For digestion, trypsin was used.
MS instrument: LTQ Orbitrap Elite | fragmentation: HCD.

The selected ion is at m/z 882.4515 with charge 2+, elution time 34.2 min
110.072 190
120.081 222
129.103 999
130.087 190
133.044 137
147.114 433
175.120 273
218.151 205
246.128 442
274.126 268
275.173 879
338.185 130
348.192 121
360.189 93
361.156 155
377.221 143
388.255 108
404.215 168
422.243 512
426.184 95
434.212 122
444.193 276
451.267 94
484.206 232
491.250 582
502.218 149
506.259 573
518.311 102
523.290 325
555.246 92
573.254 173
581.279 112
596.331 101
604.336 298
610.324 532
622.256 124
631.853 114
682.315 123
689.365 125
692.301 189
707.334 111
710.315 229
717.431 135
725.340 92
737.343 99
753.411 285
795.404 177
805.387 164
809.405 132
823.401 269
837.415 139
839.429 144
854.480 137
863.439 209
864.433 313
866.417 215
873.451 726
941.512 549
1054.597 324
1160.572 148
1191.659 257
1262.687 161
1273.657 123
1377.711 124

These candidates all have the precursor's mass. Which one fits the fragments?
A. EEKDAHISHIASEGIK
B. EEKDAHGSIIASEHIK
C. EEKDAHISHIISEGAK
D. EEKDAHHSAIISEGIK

The answer is EEKDAHISHIISEGAK, option C.

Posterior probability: 0.99
Marked peaks: y1-H2O (129.103), y3 (275.173), precursor-H2O 2+ (873.451), y5 (491.250), y9 (941.512), y1 (147.114), y10 (1054.597), y6 (604.336), y14 2+ (753.411), b7 (823.401), y11 (1191.659), b4-H2O (484.206), b6 (710.315), y2 (218.151), Imm-H (110.072), y1-NH3 (130.087), b6-H2O (692.301), a7 (795.404), b5 (573.254), y4 (404.215), b7-H2O (805.387), y12 (1262.687), b4 (502.218), b10 (1160.572), y8 (854.480), b15 2+ (809.405), int. HIS (338.185), y13 2+ (689.365), y13 (1377.711), b11 (1273.657), a6 (682.315), y12 2+ (631.853), y11 2+ (596.331), int. ISHI (451.267), b5-H2O (555.246)